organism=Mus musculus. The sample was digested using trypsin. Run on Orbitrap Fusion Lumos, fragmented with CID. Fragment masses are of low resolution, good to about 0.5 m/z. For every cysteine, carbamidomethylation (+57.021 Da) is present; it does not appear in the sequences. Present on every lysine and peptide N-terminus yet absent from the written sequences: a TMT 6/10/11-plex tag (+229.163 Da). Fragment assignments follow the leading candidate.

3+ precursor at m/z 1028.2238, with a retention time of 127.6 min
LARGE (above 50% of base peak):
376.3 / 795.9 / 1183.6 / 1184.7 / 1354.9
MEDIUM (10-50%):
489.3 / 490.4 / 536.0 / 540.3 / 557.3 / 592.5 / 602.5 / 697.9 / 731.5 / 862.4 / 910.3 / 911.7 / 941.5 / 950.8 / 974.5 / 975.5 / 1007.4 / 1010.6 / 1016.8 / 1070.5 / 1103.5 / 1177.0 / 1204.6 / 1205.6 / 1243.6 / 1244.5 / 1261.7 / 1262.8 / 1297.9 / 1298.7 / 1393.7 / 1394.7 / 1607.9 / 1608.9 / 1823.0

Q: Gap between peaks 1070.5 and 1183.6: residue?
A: Taking the difference yields 113.1, in agreement with leucine or isoleucine (L/I), residue mass 113.1.

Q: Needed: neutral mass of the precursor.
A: Mass (neutral) 3081.650 Da, computed as (m/z − 1.00728) × 3.

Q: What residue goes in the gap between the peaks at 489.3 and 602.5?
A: Delta = 113.2; match: leucine or isoleucine (L/I) (residue mass 113.1).

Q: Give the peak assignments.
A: y_1 +K (376.3), y_2 +L (489.3), y_3 +L (602.5), y_4 +E (731.5), y_6 +NE (974.5), y_8 +TE (1204.6), y_9 +G (1261.7), y_15++ (950.8), y_16++ +L (1007.4), b_4 (557.3), b_8 (1070.5), b_8++ (536.0), b_9 +L (1183.6), b_9++ (592.5), b_11 +PI (1393.7), b_13 +TL (1607.9), b_14++ +D (862.4), b_15++ +V (911.7), b_20++ (1177.0), b_22++ +EL (1297.9), y_9-H2O (1243.6), y_15-H2O++ (941.5), b_4-NH3 (540.3), y_6 M+1 (975.5), b_9 M+1 (1184.7), y_8 M+1 (1205.6), y_9 M+1 (1262.8), b_11 M+1 (1394.7), b_13 M+1 (1608.9)

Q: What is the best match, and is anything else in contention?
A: GGVNPQQCLPITLDVGTENEELLK
Est. probability: 99%

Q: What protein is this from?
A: NADP-dependent malic enzyme (Me1, P06801), residues 181 to 204.